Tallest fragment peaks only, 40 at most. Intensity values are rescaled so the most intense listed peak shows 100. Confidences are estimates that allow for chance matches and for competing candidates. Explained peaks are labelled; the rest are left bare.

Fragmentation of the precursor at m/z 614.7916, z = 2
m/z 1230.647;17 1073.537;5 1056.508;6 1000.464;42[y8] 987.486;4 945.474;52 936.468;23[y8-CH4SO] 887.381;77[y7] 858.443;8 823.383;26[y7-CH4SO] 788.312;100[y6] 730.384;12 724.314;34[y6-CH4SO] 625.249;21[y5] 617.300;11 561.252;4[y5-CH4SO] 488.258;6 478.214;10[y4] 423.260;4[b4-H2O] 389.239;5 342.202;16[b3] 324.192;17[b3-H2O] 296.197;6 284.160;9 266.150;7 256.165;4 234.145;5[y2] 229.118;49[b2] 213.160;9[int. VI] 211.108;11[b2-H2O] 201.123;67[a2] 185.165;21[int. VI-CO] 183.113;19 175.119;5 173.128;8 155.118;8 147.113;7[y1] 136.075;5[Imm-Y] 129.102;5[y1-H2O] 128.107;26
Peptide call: EVIVYM(ox)DESK 0.99
PTMs: oxidation on M6 | Elemental formula: C53H85N11O20S | Theoretical neutral mass: 1227.5693 Da | Precursor error: -0.5 ppm | Matched intensity: 72% | Backbone bonds with an ion: 7 of 9 | Measured neutral mass: 1227.569 Da | Order not shown by the fragments: E1-V2, D7-E8

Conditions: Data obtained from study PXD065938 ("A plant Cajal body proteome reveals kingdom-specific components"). organism=Nicotiana benthamiana. Sample conditions: material: leaf nuclear fractions and isolated Cajal bodies; extract: fluorescence-activated sorted nuclei and particles, crosslink reversed; method: label-free, Orbitrap Exploris 480, top20 HCD; pooled peak list. enzyme=trypsin. Processing: isotope clusters collapsed and converted to charge 1; other peaks left as measured.